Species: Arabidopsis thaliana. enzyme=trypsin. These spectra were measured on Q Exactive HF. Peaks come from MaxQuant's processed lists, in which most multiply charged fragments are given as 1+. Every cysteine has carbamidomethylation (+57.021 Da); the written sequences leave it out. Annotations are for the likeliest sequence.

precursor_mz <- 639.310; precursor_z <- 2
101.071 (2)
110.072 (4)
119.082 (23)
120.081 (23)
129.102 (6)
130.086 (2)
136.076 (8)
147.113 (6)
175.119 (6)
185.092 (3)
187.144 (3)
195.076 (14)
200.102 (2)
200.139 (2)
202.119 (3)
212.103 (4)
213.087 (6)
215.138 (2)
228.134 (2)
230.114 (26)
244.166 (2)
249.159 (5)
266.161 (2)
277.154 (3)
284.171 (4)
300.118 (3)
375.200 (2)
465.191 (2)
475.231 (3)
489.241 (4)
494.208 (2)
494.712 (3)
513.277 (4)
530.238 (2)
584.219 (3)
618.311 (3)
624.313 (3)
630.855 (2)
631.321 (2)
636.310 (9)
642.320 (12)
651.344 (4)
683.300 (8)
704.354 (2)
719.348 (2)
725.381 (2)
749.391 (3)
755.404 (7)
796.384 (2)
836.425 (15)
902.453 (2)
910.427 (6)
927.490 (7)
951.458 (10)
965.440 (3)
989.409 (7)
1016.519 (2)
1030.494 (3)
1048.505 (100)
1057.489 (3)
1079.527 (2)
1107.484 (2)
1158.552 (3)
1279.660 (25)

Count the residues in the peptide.
A total of 11 residues.

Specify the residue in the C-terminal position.
R, that is, arginine.

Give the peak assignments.
  175.119 y1 +R
  375.200 y3 +AE
  489.241 y4 +N
  636.310 y5 +F
  749.391 y6 +L
  836.425 y7 +S
  951.458 y8 +D
  1048.505 y9 +P
  230.114 b2 +TQ
  1030.494 y9-H2O
  1158.552 y10-H2O
  212.103 b2-H2O
  213.087 b2-NH3
  202.119 a2
  300.118 int PDS
  101.071 imm. Q
  120.081 imm. F

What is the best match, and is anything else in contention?
1. TQPDSLFNAER | 99%